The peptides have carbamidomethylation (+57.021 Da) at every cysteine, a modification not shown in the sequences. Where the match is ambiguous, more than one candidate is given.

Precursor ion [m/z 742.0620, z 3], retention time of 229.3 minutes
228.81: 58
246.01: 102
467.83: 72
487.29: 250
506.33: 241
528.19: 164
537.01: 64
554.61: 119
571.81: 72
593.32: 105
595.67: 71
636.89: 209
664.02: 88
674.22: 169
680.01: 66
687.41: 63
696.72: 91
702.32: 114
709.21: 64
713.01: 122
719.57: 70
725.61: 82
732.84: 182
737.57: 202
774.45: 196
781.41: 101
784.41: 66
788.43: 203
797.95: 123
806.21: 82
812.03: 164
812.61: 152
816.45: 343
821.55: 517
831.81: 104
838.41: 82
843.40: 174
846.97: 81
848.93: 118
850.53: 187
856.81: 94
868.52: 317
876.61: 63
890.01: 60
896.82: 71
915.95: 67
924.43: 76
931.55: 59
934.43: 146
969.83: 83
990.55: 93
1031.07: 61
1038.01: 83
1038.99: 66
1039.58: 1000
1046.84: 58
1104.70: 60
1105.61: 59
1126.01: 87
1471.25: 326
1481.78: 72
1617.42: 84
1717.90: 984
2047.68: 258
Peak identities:
246.01 → y2
506.33 → y4
593.32 → y5
821.55 → y7
934.43 → y8
467.83 → y8^2+
848.93 → y15^2+
969.83 → y17^2+
528.19 → b5
788.43 → b7
487.29 → b9^2+
1104.70 → b10
702.32 → b13^2+
816.45 → b15^2+
924.43 → b17^2+
1039.58 → b19^2+
636.89 → b12-H2O^2+
Top hit: ADVIEFIANMSVLDLSEMVK
Confidence: good
Formula: C98H162N22O32S2
Precursor mass error: +21.3 ppm
Explained intensity: 39%
Cleavages seen: 12 of 19
Species: Desulfonema magnum
Observed mass: 2223.164 Da
Order not fixed by the main ion series: A1-V3, I4-E5, F6-I7, A8-N9, S11-V12, D14-L15

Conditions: This one is from Desulfonema magnum str. Montpellier. Conditions of this sample: material: cells; medium: butyrate; extract: whole-cell lysate, in-solution tryptic digest (shotgun). Digest: trypsin. Mass spectrometer used: Bruker Daltonics amaZon series. Fragment masses are of low resolution, good to about 0.5 m/z.